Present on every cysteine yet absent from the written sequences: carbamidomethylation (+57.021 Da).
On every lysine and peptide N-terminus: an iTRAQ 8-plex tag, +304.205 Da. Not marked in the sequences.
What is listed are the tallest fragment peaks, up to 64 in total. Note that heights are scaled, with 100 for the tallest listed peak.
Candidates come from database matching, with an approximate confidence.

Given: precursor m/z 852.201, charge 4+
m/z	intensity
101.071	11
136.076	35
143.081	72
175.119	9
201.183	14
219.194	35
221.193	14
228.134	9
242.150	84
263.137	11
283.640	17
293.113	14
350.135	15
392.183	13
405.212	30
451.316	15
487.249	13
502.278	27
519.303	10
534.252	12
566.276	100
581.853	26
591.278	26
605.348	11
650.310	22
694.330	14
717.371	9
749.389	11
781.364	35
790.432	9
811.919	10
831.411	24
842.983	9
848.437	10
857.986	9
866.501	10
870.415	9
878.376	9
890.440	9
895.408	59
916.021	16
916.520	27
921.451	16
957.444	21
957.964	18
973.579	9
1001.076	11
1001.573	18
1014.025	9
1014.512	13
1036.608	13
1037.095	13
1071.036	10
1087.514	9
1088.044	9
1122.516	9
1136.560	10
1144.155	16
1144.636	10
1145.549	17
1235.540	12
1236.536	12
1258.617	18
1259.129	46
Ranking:
1. VDPNKPIEETVIGAVDYSTDFFGQR, 90%
Chemical formula: C139[13C]14H237N37[15N]2O48
Intensity explained: 21%
Backbone bonds with an ion: 10 of 24
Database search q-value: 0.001
Protein: Aminoacyl-tRNA synthetase class II (D/K/N) domain-containing protein (PTTT1_LOCUS1634, A0A8J9TCL9)
Assigned peaks:
ion	m/z
y1	175.119
y7	870.415
y8	957.444
y10	1235.540
b2	519.303
b5++	581.853
b10++	866.501
b11++	916.021
b13++	1001.076
b14++	1036.608
y12-H2O++	694.330
b10-NH3++	857.986
imm(Q)	101.071
imm(Y)	136.076
b11++ isotope	916.520
b13++ isotope	1001.573
y10 isotope	1236.536

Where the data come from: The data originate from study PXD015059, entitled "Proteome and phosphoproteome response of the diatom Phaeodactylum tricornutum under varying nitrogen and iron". The sample derives from Phaeodactylum tricornutum. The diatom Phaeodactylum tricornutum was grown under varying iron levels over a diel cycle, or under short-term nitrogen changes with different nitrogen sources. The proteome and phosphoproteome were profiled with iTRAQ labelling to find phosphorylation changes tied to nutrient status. Experimental condition: material: cells. The digestion used trypsin. For these measurements the instrument was LTQ Orbitrap Velos.